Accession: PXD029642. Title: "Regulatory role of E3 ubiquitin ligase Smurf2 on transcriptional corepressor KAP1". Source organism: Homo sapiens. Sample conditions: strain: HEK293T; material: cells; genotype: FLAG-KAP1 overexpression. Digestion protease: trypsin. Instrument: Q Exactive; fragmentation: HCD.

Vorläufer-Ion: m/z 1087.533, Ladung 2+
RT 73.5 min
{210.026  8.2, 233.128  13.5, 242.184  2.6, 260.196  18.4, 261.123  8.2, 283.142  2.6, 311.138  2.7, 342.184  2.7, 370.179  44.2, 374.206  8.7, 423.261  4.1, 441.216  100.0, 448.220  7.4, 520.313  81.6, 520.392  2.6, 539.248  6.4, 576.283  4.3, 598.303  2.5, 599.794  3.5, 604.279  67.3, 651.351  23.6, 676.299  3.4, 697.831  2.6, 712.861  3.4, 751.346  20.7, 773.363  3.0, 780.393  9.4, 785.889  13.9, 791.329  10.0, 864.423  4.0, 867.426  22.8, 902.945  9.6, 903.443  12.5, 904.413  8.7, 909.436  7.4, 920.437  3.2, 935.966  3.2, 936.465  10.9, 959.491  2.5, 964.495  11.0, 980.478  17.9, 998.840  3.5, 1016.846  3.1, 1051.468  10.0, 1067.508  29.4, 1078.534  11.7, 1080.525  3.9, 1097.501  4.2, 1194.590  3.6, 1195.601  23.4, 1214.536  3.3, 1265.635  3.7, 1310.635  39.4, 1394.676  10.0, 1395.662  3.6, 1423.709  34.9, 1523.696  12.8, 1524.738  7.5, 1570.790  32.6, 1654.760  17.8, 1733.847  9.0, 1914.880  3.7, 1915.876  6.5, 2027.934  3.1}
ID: C[+39.9949]LLAYFLDKSAEEMPYLK, leaning, 75%
Neutral mass: 2173.051 Da
Peak identities:
{210.026  8.2 unknown, 233.128  13.5 int(PY-CO), 242.184  2.6 y2-H2O+, 260.196  18.4 y2+, 261.123  8.2 int(PY), 283.142  2.6 int(YF-CO), 311.138  2.7 int(YF), 342.184  2.7 a3+, 370.179  44.2 b3+, 374.206  8.7 int(PYL), 423.261  4.1 y3+, 441.216  100.0 b4+, 448.220  7.4 unknown, 520.313  81.6 y4+, 520.392  2.6 unknown, 539.248  6.4 int(YFLD), 576.283  4.3 a5+, 598.303  2.5 y10++, 599.794  3.5 unknown, 604.279  67.3 b5+, 651.351  23.6 y5+, 676.299  3.4 unknown, 697.831  2.6 b12++, 712.861  3.4 unknown, 751.346  20.7 b6+, 773.363  3.0 unknown, 780.393  9.4 y6+, 785.889  13.9 y13++, 791.329  10.0 unknown, 864.423  4.0 b7+, 867.426  22.8 y14++, 902.945  9.6 y15++, 903.443  12.5 y15++ iso1, 904.413  8.7 unknown, 909.436  7.4 y7+, 920.437  3.2 unknown, 935.966  3.2 unknown, 936.465  10.9 unknown, 959.491  2.5 y16++, 964.495  11.0 unknown, 980.478  17.9 y8+, 998.840  3.5 unknown, 1016.846  3.1 unknown, 1051.468  10.0 unknown, 1067.508  29.4 y9+, 1078.534  11.7 p-H2O++, 1080.525  3.9 unknown, 1097.501  4.2 unknown, 1194.590  3.6 b10+, 1195.601  23.4 y10+, 1214.536  3.3 unknown, 1265.635  3.7 b11+, 1310.635  39.4 y11+, 1394.676  10.0 b12+, 1395.662  3.6 unknown, 1423.709  34.9 y12+, 1523.696  12.8 b13+, 1524.738  7.5 unknown, 1570.790  32.6 y13+, 1654.760  17.8 b14+, 1733.847  9.0 y14+, 1914.880  3.7 b16+, 1915.876  6.5 b16+ iso1, 2027.934  3.1 b17+}